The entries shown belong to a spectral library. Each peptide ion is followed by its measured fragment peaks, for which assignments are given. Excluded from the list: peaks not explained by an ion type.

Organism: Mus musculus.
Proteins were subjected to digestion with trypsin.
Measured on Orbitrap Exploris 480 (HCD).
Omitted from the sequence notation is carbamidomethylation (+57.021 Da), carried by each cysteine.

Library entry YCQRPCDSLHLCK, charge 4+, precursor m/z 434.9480
110.071 30 imm H
129.102 19 y1-H2O+
130.086 9 y1-NH3+
133.043 8 imm C(cam)
136.076 100 imm Y
147.113 18 y1+
279.146 11 y4++
307.144 10 y2+
379.206 5 y6++
420.227 9 y3+
471.897 16 y11+++
525.240 27 y12+++
557.289 10 y4+
565.261 4 y9++
Posterior probability: 99%

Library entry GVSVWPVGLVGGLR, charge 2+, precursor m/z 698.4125
129.102 7 a2+
157.097 5 b2+
159.092 10 imm W
159.113 4 internal VS-CO
169.133 2 internal PV-CO
175.120 5 y1+
187.108 2 internal VS
197.129 2 internal PV
214.119 2 internal VGG
226.119 12 b3-H2O+
244.132 9 b3+
286.156 2 internal VW
315.202 2 a4+
325.188 17 b4-H2O+
343.201 5 b4+
373.188 2 internal SVW
402.247 3 y4+
434.276 9 y9++
511.267 3 b5-H2O+
518.803 6 y10-NH3++
527.313 9 y10++
529.278 7 b5+
626.337 2 b6+
671.420 9 y7+
770.482 6 y8+
867.542 100 y9+
1053.622 31 y10+
1152.686 2 y11+
1239.721 2 y12+
Posterior probability: 99%

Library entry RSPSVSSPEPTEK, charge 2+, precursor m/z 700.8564
129.102 20 y1-H2O+
130.086 3 y1-NH3+
147.113 7 y1+
258.145 4 y2-H2O+
276.155 5 y2+
310.142 2 internal EPT-H2O
328.149 3 internal EPT
429.192 2 y8-NH3++
456.250 4 y4-H2O+
464.228 2 b9++
474.261 23 y4+
527.295 2 b5+
614.322 3 b6+
683.340 4 b7-H2O+
691.844 17 precursor-H2O++
692.330 26 precursor-NH3++
874.407 2 y8+
909.443 2 b9-H2O+
910.429 2 b9-NH3+
927.454 100 b9+
1125.554 4 b11+
1157.567 2 y11+
1226.594 2 y12-H2O+
1244.577 3 y12+
1254.599 7 b12+
Posterior probability: 99%

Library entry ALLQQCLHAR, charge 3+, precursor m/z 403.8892
157.134 100 a2+
175.119 65 y1+
185.128 36 b2+
246.157 22 y2+
383.213 26 y3+
384.182 32 y6-NH3++
448.215 76 y7-NH3++
456.730 12 y7++
513.267 21 y8++
656.329 36 y5+
696.363 13 b6-H2O+
784.389 56 y6+
Posterior probability: 99%

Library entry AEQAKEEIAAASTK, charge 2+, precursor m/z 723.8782
129.103 64 y1-H2O+
130.086 12 y1-NH3+
147.112 37 y1+
173.092 20 a2+
200.103 9 internal QA
200.139 13 internal AK
201.087 33 b2+
248.161 31 y2+
329.145 58 b3+
335.192 47 y3+
400.184 31 b4+
406.231 21 y4+
477.266 19 y5+
521.261 13 b10++
524.291 11 y10++
548.307 34 y6+
559.811 10 y11++
614.830 27 y12-H2O++
615.329 49 y12-NH3++
623.834 53 y12++
657.319 23 b6+
661.388 21 y7+
688.352 22 y13++
714.880 50 precursor-H2O++
786.363 17 b7+
790.434 43 y8+
899.452 12 b8+
901.463 10 y9-H2O+
919.472 100 y9+
970.490 16 b9+
1041.521 12 b10+
1047.571 64 y10+
1112.571 16 b11+
1118.607 52 y11+
1181.567 10 b12-H2O+
1246.664 11 y12+
Posterior probability: 99%